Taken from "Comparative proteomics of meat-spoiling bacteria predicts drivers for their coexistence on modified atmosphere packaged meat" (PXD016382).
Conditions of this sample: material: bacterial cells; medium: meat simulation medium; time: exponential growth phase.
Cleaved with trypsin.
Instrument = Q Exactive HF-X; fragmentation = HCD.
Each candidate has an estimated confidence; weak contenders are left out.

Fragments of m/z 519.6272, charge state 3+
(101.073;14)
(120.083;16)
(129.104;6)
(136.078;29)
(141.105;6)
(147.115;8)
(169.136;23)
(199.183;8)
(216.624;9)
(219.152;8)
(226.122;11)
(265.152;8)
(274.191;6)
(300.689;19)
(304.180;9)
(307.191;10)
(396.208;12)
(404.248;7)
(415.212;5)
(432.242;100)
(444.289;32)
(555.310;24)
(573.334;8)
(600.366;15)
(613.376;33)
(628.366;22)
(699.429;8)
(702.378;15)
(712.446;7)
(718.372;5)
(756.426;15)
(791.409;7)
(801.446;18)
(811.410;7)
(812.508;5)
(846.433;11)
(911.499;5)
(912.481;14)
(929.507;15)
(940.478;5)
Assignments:
y1+ +K: 147.115
y4+ +PSI: 444.289
y5+ +E: 573.334
y6+ +E: 702.378
y7+ +V: 801.446
y8+ +Q: 929.507
b2+ +RF: 304.180
b3+ +Q: 432.242
b3++: 216.624
b4++ +P: 265.152
b5+ +V: 628.366
b6+ +Q: 756.426
y1-H2O+: 129.104
y8-H2O+: 911.499
y8-NH3+: 912.481
b3-NH3+: 415.212
a3+: 404.248
a5+: 600.366
int QP: 226.122
Q immonium: 101.073
F immonium: 120.083
Sequences that fit:
* RFQPVQVEEPSIK	very high, 99%
Modifications: none
Theoretical neutral mass: 1555.8358 Da
Precursor error: +15.4 ppm
Cleavages seen: 9 of 12
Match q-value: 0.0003
Precursor neutral mass: 1555.860 Da
Stretches of unproven order: R1-F2, P10-I12